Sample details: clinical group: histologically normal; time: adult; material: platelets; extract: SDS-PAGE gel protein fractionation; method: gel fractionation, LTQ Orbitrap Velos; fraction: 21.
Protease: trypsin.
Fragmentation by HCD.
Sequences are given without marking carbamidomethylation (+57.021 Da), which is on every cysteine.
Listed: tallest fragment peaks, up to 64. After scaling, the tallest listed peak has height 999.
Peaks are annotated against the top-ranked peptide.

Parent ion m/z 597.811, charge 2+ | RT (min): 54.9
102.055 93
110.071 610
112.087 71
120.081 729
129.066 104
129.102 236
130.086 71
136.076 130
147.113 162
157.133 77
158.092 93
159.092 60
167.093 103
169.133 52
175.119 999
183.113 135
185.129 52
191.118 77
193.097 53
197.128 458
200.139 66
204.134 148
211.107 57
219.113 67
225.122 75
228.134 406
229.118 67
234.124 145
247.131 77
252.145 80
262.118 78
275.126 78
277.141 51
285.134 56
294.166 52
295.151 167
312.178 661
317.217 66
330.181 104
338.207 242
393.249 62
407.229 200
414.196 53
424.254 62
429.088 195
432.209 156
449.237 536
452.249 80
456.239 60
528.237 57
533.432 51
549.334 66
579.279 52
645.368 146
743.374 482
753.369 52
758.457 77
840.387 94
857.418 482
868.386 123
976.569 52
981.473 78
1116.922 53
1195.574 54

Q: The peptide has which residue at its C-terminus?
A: It is arginine (R).

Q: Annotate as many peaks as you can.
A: y_1 at 175.119; F immonium at 120.081; y_2 at 312.178; H immonium at 110.071; y_3 at 449.237; y_6 at 857.418; y_5 at 743.374; a_2 at 197.128; internal-LN at 228.134; b_3 at 338.207; y_2-NH3 at 295.151; y_3-NH3 at 432.209; internal-NF-CO at 234.124; y_6-NH3 at 840.387; y_1-NH3 at 158.092; b_4 at 452.249; internal-NF at 262.118; internal-HH at 275.126; internal-HH-CO at 247.131; b_2 at 225.122; R-NH3 immonium at 112.087; internal-LN-CO at 200.139; a_4 at 424.254; internal-FH at 285.134; y_4-NH3 at 579.279; y_2-H2O at 294.166

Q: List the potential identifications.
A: [-17.0265]-QILNFFHHR (99%)

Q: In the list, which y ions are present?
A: y1, y2, y3, y5 and y6.

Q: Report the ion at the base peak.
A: m/z 175.119 is y_1: the last residue (R), charge 1+.

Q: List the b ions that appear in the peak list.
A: b2, b3 and b4.

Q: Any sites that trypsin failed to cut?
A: None present.